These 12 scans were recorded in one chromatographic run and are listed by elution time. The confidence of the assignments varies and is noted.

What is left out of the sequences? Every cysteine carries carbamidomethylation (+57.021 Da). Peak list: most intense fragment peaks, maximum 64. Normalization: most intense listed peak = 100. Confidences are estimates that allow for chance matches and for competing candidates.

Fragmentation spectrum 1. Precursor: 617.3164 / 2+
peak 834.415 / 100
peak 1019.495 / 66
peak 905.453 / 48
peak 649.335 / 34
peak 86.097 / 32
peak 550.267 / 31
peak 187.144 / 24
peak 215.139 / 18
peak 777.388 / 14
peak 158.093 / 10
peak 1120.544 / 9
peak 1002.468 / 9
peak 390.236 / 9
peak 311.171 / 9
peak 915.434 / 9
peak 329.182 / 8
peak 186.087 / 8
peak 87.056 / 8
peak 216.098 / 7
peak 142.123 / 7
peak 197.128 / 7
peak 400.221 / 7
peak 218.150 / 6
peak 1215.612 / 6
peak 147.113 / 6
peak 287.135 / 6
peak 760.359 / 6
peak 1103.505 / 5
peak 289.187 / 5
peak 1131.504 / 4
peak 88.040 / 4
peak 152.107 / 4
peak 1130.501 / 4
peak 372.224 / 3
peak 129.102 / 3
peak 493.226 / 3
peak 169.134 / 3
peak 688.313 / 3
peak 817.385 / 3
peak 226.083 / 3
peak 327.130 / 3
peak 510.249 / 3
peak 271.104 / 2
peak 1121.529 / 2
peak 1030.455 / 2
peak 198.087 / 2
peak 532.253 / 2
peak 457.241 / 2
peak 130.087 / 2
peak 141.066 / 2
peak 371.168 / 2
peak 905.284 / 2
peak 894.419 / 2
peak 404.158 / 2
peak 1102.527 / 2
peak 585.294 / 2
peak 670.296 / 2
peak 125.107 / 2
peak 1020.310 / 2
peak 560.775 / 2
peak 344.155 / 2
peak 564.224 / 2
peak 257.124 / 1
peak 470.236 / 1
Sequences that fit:
1. LTNAGQVCTAAK	near certain, 99%
Matched intensity: 86%
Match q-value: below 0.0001
Measured neutral mass: 1232.618 Da
Residues the ladder does not order: none
Matched peaks:
- 86.097: L/I immonium
- 87.056: N immonium
- 129.102: y1-18
- 130.087: y1-17
- 147.113: y1
- 158.093: internal NA-28
- 186.087: internal NA
- 187.144: a2
- 197.128: b2-18
- 198.087: internal TN-18
- 215.139: b2
- 216.098: internal TN
- 218.150: y2
- 257.124: internal AGQ
- 287.135: internal TNA
- 289.187: y3
- 311.171: b3-18
- 329.182: b3
- 344.155: internal TNAG
- 371.168: internal NAGQ
- 372.224: y4-18
- 390.236: y4
- 400.221: b4
- 404.158: internal CTAA
- 457.241: b5
- 510.249: y10^2
- 532.253: y5-18
- 550.267: y5
- 560.775: y11^2
- 585.294: b6
- 649.335: y6
- 777.388: y7
- 817.385: y8-17
- 834.415: y8
- 905.453: y9
- 1002.468: y10-17
- 1019.495: y10
- 1102.527: y11-18
- 1120.544: y11

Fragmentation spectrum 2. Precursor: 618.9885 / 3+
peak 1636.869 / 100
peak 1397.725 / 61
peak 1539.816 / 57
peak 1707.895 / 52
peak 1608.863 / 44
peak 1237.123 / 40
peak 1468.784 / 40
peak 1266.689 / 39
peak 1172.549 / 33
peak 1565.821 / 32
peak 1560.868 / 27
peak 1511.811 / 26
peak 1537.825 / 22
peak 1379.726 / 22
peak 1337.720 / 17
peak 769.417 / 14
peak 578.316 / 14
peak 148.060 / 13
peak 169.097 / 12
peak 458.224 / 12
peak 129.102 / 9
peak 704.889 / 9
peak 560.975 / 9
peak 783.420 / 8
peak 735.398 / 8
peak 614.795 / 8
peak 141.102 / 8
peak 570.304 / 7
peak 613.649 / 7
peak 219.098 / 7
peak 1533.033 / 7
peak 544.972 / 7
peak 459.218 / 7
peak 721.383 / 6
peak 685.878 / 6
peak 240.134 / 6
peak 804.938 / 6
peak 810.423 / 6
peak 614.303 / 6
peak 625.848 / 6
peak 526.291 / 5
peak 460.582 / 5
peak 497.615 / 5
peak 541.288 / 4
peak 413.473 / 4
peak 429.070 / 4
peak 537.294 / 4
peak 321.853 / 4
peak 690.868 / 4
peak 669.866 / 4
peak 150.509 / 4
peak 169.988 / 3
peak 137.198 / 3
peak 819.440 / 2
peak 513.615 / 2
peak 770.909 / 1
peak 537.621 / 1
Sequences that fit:
1. RLTERPAQEGKMPAAAE	very likely, 90%
Matched intensity: 51%
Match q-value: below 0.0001
Measured neutral mass: 1853.944 Da
Residues the ladder does not order: R1-E9, G10-K11, P13-A14
Matched peaks:
- 141.102: internal PA-28
- 148.060: y1
- 169.097: internal PA
- 219.098: y2
- 240.134: internal PAA
- 458.224: y5
- 541.288: b9^2
- 783.420: b14^2
- 810.423: b15-17^2
- 1266.689: b11
- 1379.726: b12-18
- 1397.725: b12
- 1537.825: a14
- 1565.821: b14
- 1608.863: a15
- 1636.869: b15
- 1707.895: b16

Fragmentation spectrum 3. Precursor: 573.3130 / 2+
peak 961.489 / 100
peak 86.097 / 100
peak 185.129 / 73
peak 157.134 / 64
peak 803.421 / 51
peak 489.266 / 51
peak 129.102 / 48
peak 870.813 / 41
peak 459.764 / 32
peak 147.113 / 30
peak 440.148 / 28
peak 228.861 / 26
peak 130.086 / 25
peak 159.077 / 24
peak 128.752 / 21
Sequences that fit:
1. LASATNVENVK	very likely, 90%
Matched intensity: 79%
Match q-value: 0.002
Measured neutral mass: 1144.611 Da
Residues the ladder does not order: L1-A2, S3-A4, T5-V7, E8-V10
Matched peaks:
- 86.097: L/I immonium
- 129.102: y1-18
- 130.086: y1-17
- 147.113: y1
- 157.134: a2
- 159.077: internal AS
- 185.129: b2
- 489.266: y4
- 803.421: y7
- 961.489: y9

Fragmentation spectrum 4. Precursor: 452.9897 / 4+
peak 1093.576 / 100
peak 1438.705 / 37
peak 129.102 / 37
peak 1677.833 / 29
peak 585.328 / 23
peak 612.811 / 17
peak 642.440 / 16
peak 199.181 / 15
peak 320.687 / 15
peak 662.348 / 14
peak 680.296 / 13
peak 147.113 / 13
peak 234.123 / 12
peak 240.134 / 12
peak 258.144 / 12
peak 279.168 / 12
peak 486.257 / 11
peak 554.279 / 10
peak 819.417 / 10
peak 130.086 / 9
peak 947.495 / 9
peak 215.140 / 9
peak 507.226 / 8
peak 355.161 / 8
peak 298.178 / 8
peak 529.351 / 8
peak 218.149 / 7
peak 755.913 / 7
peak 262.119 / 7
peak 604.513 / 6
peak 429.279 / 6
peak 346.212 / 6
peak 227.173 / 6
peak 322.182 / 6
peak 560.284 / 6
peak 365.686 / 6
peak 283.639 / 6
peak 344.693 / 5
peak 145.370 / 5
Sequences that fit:
1. LEKDVMSQRQTFAQK	very likely, 90%
Matched intensity: 58%
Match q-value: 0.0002
Measured neutral mass: 1807.930 Da
Residues the ladder does not order: L1-K3, S7-F12, A13-Q14
Matched peaks:
- 129.102: y1-18
- 130.086: y1-17
- 147.113: y1
- 215.140: a2
- 258.144: y2-17
- 346.212: y3
- 486.257: b4
- 585.328: b5
- 612.811: y10^2
- 662.348: y11^2
- 1093.576: y9
- 1438.705: y12
- 1677.833: y14-18

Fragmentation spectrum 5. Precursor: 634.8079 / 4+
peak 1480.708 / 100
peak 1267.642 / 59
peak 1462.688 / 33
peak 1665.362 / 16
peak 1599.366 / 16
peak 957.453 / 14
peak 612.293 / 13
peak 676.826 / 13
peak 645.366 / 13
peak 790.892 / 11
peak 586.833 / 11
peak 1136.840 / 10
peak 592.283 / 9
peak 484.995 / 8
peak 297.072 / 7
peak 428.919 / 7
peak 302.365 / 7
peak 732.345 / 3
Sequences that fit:
1. DGTIHQFSAVEQDDQRSAYQLK	toss-up, 60%
Measured neutral mass: 2535.202 Da
Matched peaks:
- 612.293: y10^2
- 732.345: y12-17^2
- 957.453: b9
- 1462.688: y12-18
- 1480.708: y12

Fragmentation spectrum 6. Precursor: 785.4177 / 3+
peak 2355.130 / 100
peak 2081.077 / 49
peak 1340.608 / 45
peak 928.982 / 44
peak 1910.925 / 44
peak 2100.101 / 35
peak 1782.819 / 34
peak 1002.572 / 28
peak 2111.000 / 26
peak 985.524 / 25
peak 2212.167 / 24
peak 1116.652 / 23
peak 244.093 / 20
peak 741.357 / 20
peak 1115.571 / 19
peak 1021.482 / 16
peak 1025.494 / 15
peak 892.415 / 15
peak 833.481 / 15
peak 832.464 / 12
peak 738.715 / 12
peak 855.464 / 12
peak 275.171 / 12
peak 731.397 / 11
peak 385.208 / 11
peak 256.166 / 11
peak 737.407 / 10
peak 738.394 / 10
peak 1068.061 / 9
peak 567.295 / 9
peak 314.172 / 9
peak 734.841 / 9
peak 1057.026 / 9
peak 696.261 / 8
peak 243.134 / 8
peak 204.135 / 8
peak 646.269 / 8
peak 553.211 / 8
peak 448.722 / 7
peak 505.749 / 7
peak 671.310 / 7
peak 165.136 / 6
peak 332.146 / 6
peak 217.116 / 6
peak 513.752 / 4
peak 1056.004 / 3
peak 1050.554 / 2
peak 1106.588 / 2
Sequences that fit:
1. AALELAEQREKPTWLEVDAGK	very likely, 90%
Matched intensity: 29%
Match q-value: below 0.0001
Measured neutral mass: 2353.231 Da
Residues the ladder does not order: A6-K11, P12-W14, L15-D18, G20-K21
Matched peaks:
- 204.135: y2
- 244.093: internal DAG
- 256.166: b3
- 275.171: y3
- 314.172: internal ALE
- 385.208: b4
- 731.397: y7
- 928.982: y16^2
- 985.524: y17^2
- 1106.588: y19^2
- 1115.571: y10
- 2081.077: y18-18
- 2212.167: y19

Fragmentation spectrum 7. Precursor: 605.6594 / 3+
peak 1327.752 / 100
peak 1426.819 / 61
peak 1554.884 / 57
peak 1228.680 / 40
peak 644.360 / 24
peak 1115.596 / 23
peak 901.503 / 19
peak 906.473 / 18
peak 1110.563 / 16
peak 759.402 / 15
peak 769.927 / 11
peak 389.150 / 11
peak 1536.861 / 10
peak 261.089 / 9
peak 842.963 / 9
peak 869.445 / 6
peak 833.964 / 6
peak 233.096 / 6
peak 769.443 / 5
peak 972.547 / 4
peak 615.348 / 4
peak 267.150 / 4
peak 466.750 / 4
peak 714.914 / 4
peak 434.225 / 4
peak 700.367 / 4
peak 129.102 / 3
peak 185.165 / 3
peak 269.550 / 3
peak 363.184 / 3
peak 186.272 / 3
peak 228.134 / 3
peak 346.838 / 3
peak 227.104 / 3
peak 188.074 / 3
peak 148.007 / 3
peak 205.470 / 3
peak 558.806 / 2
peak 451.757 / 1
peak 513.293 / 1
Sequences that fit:
1. MEQVVIVDAIRTPMGR	very likely, 90%
Matched intensity: 68%
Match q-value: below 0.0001
Measured neutral mass: 1813.956 Da
Residues the ladder does not order: M1-E2, V7-D8, A9-P13, M14-R16
Matched peaks:
- 228.134: internal QV
- 233.096: a2
- 261.089: b2
- 363.184: y3
- 389.150: b3
- 700.367: b6
- 901.503: y8
- 1115.596: y10
- 1228.680: y11
- 1327.752: y12
- 1426.819: y13
- 1536.861: y14-18
- 1554.884: y14

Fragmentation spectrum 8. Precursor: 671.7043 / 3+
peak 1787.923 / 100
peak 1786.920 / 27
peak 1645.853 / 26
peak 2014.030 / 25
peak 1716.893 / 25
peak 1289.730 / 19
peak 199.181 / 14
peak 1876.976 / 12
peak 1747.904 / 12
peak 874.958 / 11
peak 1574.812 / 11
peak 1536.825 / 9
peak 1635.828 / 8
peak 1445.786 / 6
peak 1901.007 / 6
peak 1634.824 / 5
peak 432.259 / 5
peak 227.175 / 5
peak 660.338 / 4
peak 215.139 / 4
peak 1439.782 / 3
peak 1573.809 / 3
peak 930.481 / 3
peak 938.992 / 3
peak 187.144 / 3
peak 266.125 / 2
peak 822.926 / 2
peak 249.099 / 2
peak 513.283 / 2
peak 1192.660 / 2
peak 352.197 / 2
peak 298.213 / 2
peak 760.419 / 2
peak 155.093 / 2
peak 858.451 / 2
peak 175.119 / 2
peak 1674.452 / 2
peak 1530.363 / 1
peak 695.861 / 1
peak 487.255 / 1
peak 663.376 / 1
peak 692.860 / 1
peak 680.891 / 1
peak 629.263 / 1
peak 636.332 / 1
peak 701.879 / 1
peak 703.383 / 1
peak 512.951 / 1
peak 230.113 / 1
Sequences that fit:
1. LIAAAESCIRELNLNAVR	very likely, 90%
Matched intensity: 17%
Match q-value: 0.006
Measured neutral mass: 2012.091 Da
Residues the ladder does not order: E6-V17
Matched peaks:
- 175.119: y1
- 199.181: a2
- 227.175: b2
- 298.213: b3
- 822.926: y14^2
- 858.451: y15^2
- 1536.825: b14-18
- 1573.809: y13
- 1786.920: y16

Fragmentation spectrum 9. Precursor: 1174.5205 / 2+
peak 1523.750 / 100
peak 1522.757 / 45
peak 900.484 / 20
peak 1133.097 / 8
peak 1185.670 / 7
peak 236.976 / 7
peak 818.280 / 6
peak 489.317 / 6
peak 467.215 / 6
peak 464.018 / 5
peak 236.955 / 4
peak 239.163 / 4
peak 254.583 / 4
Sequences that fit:
1. YDSGCGWPSFYQPVSEEAIR	toss-up, 60%
Measured neutral mass: 2347.026 Da
Matched peaks:
- 900.484: y8
- 1522.757: y13

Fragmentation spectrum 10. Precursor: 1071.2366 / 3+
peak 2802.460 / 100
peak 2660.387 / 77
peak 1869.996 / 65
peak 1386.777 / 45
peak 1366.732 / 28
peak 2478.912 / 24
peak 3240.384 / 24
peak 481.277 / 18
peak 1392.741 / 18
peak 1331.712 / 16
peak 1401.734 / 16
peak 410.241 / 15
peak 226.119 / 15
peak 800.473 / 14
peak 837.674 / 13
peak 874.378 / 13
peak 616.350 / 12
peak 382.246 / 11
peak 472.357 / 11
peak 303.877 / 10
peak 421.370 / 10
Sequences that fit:
1. AGPALAAGCTMVLKPASQTPFSALALAELAQR	toss-up, 60%
Measured neutral mass: 3210.688 Da
Matched peaks:
- 226.119: b3
- 382.246: a5
- 410.241: b5
- 481.277: b6
- 616.350: y5
- 800.473: y7
- 1386.777: y13
- 1392.741: y27-18^2
- 1401.734: y27^2
- 2660.387: y25
- 2802.460: y27

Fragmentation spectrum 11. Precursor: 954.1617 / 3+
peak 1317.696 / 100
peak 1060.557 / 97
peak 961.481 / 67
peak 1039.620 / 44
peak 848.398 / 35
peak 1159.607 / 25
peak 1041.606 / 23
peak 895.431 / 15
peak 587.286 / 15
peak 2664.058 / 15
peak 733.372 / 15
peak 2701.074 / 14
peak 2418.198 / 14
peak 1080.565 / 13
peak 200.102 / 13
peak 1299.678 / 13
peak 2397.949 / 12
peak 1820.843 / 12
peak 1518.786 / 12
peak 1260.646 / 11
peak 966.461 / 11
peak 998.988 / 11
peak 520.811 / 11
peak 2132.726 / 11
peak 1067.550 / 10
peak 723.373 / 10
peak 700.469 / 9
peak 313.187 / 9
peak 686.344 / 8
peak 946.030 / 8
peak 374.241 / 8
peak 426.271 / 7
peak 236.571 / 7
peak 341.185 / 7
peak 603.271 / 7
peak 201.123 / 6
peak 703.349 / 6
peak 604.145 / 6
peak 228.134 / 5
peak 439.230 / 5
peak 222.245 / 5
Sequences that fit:
1. VEM[+15.9949]NLVTAQGVGQSIGTVVIDETEGGLK	very likely, 90%
Matched intensity: 55%
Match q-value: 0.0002
Measured neutral mass: 2859.463 Da
Residues the ladder does not order: V1-L5, V6-I15, E22-E24, G25-K28
Matched peaks:
- 200.102: internal AQ
- 201.123: a2
- 228.134: internal NL
- 374.241: y4
- 603.271: b5
- 733.372: y7
- 848.398: y8
- 961.481: y9
- 1060.557: y10
- 1159.607: y11
- 1260.646: y12
- 1299.678: y13-18
- 1317.696: y13

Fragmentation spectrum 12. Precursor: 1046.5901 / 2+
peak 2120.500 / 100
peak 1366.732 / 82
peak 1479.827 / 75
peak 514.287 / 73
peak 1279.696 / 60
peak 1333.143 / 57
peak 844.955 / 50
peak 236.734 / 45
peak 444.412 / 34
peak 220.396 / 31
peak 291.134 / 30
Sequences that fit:
1. DTIALVISTLNNPFFVSLK	toss-up, 60%
Measured neutral mass: 2091.166 Da
Matched peaks:
- 514.287: b5
- 1279.696: y11
- 1366.732: y12
- 1479.827: y13

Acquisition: In terms of species, the sample is from Salmonella enterica subsp. enterica serovar Typhimurium str. 14028S. The sample: strain: 14028s (NCTC 12023); genotype: wild type; material: whole cell lysate; treatment: growth temperature 20 °C; medium: LB medium. The protease used was trypsin. Recorded on Q Exactive.